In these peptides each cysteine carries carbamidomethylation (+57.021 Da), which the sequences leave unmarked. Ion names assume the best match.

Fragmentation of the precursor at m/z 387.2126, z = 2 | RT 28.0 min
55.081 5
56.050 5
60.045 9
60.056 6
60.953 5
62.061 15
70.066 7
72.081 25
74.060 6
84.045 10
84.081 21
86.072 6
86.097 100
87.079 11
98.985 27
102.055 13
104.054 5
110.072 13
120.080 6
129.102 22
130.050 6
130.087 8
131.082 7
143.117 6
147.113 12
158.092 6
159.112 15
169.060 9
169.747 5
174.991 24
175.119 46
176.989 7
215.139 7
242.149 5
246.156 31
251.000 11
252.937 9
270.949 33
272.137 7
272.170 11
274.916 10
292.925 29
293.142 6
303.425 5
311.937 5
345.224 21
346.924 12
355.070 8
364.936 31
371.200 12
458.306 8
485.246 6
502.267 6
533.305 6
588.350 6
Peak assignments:
- y1 +R, 175.119
- y2 +A, 246.156
- y3 +V, 345.224
- y4 +L, 458.306
- y1-NH3, 158.092
- b2-H2O, 169.060
- a1, 102.055
- imm V, 72.081
- imm E-H2O, 84.045
- imm L/I, 86.097
Peptide call: EGELVAR
Estimated confidence: high, 98%
Alternatives: none in contention
Modifications: none | Chemical formula: C32H56N10O12 | Intensity explained: 36% | Bond coverage: 4 of 6 | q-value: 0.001 | Protein's organism: Bacillus atrophaeus | Precursor neutral mass: 772.411 Da | Order not fixed by the main ion series: E1-E3

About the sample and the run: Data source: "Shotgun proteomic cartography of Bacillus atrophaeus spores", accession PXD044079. Biological source: Bacillus atrophaeus ATCC 9372. Sample conditions: strain: ATCC 9372; material: spores; extract: SDS-PAGE single band, trypsin digest. Protein cleavage by trypsin. MS used: Q Exactive HF.